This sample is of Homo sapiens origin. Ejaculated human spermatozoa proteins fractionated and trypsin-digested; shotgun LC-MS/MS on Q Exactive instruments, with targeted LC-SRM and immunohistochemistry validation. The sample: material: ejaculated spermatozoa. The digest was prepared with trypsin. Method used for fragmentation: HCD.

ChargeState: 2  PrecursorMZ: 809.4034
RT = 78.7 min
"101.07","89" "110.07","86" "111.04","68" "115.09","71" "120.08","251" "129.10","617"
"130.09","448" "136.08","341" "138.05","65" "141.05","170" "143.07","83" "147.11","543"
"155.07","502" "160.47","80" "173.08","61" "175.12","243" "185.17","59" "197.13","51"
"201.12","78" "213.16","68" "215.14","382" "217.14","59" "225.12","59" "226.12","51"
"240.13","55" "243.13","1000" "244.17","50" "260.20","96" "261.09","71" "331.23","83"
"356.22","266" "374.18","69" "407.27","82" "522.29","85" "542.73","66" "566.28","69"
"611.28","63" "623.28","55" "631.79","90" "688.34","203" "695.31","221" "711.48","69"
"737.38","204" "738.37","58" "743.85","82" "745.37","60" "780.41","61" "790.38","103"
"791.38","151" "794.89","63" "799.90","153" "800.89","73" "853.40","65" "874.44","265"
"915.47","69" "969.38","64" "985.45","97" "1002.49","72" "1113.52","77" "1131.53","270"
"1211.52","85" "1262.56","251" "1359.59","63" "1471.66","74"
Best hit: LELMEQHSQDFIK
ID confidence: near certain, 99%
Elemental formula: C71H112N18O23S | Monoisotopic mass: 1616.7868 Da | Mass error: +3.3 ppm | Matched intensity: 63% | Cleavages seen: 10 of 12 | Source protein: Ciliogenesis-associated TTC17-interacting protein (CATIP, Q7Z7H3) | Protein positions: 113-125 | Protein's organism: Homo sapiens | Observed mass: 1616.792 Da | Residues whose order the peaks leave open: L1-E2, S8-Q9
Peak assignments: imm(Q) = 101.07 | imm(H) = 110.07 | imm(F) = 120.08 | y1-H2O+ = 129.10 | y1-NH3+ = 130.09 | y1+ = 147.11 | a2+ = 215.14 | b2-H2O+ = 225.12 | b2+ = 243.13 | y2+ = 260.20 | internal ME = 261.09 | b3+ = 356.22 | internal ELM = 374.18 | y3+ = 407.27 | y4+ = 522.29 | y9++ = 566.28 | y10-NH3++ = 623.28 | y10++ = 631.79 | y11++ = 688.34 | y6+ = 737.38 | y12-H2O++ = 743.85 | precursor-NH3++ = 800.89 | y7+ = 874.44 | y8-NH3+ = 985.45 | y8+ = 1002.49 | y9-H2O+ = 1113.52 | y9+ = 1131.53 | b10+ = 1211.52 | y10+ = 1262.56 | b12+ = 1471.66